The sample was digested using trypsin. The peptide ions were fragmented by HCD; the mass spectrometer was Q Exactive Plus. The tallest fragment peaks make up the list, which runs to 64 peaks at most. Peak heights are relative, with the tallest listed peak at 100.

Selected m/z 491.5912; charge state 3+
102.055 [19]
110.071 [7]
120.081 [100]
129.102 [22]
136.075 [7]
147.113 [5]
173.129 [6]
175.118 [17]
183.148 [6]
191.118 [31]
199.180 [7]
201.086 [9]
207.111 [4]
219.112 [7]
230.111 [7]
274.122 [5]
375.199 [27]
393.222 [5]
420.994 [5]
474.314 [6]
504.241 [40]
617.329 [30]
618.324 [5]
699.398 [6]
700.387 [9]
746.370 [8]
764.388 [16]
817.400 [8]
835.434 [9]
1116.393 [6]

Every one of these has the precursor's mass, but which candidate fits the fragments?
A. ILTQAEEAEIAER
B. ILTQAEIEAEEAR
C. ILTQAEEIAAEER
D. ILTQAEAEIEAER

Answer: D

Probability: 0.99
Fragment ions: 102.055 = imm(E); 175.118 = y1; 199.180 = a2; 375.199 = y3; 504.241 = y4; 617.329 = y5; 746.370 = y6; 817.400 = y7